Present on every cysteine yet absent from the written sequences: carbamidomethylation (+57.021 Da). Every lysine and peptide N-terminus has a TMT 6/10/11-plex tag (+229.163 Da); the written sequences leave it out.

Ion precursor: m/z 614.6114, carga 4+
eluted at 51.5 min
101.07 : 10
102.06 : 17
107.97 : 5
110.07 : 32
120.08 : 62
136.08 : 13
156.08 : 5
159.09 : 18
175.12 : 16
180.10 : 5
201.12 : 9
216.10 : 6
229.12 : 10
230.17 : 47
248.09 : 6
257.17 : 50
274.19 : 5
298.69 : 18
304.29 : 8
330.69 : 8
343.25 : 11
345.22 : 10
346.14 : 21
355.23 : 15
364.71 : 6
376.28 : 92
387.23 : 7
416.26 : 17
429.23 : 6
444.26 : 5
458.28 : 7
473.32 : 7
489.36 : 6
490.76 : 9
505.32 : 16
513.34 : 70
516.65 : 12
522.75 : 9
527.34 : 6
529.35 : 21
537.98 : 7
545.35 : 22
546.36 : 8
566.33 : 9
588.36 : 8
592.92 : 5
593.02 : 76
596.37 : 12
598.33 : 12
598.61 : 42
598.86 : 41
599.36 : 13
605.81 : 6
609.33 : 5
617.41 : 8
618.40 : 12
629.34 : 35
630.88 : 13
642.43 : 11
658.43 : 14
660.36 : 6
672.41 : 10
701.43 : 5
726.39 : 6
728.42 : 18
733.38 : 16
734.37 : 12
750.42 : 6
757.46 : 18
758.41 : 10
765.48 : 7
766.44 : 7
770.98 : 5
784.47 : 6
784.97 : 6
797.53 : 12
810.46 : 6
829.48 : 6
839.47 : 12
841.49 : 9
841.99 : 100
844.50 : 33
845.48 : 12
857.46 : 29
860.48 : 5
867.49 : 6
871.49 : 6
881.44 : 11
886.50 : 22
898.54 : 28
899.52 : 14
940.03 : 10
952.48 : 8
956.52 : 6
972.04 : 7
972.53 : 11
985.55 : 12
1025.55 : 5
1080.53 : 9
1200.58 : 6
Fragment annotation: y1 +K (376.28), y2 +H (513.34), y2++ (257.17), y3 +M[Oxidation] (660.36), y3++ (330.69), y4++ +L (387.23), y8++ (598.33), y11+++ +LFR (537.98), b1 +L (343.25), b3 +TT (545.35), b4 +L (658.43), b6 +AD (844.50), b9++ +LFR (630.88), b12++ +PPI (784.47), b13++ +D (841.99), b14++ +L (898.54), b15++ +M[Oxidation] (972.04), y3-CH4SO (596.37), y3-CH4SO++ (298.69), y4-CH4SO++ (355.23), b3-H2O (527.34), precursor-CH4SO++++ (598.61), imm(H) (110.07), imm(F) (120.08), tag ion (230.17), precursor-CH4SO++++ isotope (598.86), b12++ isotope (784.97), b15++ isotope (972.53)
Likeliest peptide: LTTLADLFRPPIDLM[Oxidation]HK (prob. 0.99)
Calculated mass: 2454.4074 Da
Error: +3.7 ppm
Intensity explained: 49%
Backbone bonds with an ion: 10 of 16
Observed mass: 2454.416 Da
Residues whose order the peaks leave open: A5-D6, L7-R9, P10-I12

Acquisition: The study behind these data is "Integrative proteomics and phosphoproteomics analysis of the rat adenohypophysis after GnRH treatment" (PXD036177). organism=Rattus norvegicus. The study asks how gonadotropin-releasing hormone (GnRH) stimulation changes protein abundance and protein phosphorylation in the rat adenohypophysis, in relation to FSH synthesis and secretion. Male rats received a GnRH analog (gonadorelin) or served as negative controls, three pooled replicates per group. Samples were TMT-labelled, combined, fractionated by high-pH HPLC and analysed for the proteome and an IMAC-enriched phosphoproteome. Cleavage enzyme: trypsin. Instrument: Q Exactive HF, HCD.